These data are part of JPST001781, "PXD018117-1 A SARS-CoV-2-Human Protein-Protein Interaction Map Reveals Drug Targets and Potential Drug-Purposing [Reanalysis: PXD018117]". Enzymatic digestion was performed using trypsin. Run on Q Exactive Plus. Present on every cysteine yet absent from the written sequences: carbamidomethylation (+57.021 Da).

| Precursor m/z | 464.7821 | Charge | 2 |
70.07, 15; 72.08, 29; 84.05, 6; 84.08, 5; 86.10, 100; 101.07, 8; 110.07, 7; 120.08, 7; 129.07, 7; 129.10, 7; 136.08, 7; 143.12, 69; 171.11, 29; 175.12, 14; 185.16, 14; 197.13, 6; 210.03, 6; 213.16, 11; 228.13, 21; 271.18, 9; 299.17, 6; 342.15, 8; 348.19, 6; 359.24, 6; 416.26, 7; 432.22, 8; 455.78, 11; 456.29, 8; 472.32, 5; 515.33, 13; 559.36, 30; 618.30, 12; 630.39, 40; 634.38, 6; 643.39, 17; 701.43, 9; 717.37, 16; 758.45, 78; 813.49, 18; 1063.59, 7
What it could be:
1. GLGAASLALR [high]
Formula: C40H73N13O12
Monoisotopic mass: 927.5502 Da
Precursor error: -0.6 ppm
Backbone bonds with an ion: 7 of 9
Measured neutral mass: 927.550 Da
Stretches of unproven order: G1-L2, A8-L9
Fragment annotation: y1 = 175.12, y3 = 359.24, y4 = 472.32, y5 = 559.36, y6 = 630.39, y7 = 701.43, y8 = 758.45, b2 = 171.11, b3 = 228.13, b4 = 299.17, y2-NH3 = 271.18, a2 = 143.12, prec-H2O^2 = 455.78, GA-CO internal = 101.07, GA internal = 129.07, L/I immonium = 86.10